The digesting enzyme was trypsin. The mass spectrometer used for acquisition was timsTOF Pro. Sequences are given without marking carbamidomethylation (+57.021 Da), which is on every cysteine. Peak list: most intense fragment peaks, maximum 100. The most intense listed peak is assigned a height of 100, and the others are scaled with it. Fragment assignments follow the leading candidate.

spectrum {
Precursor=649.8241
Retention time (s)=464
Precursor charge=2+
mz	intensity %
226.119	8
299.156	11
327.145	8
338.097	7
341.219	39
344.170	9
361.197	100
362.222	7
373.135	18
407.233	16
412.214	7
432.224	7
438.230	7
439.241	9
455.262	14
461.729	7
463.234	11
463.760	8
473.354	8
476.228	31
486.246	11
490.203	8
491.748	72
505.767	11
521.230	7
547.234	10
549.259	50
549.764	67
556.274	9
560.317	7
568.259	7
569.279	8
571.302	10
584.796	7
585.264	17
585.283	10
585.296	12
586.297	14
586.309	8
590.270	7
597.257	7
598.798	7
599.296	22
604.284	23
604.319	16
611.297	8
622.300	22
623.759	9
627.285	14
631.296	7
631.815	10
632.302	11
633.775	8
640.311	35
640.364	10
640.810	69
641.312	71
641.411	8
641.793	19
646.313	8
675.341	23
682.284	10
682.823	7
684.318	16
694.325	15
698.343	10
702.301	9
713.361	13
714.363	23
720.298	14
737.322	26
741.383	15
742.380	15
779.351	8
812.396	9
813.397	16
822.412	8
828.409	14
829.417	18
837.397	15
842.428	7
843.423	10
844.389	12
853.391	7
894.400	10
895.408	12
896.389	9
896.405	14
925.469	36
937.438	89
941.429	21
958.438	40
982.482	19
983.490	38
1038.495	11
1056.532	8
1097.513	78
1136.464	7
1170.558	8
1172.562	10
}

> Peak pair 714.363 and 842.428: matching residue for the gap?
They sit 128.065 apart, and that matches glutamine (Q) (residue mass 128.059).

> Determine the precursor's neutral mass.
From (m/z − 1.00728) × 2 we get 1297.634 Da.

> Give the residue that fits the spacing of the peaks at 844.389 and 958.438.
With a residue mass of 114.043, asparagine (N) matches the gap of 114.049.

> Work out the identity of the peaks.
341.219: y3 +PPK, 455.262: y4 +N, 586.297: y5 +M, 714.363: y6 +Q, 842.428: y7 +Q, 1170.558: y10 +DNV, 585.296: b5, 713.361: b6 +Q, 844.389: b7 +M, 958.438: b8 +N, 438.230: y4-NH3, 569.279: y5-NH3, 1038.495: y9-NH3, 226.119: b2-H2O, 941.429: b8-NH3, 568.259: b10-NH3++, 641.312: precursor-NH3++

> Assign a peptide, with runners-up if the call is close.
- KDNVQQMNPPK | fairly confident, 90%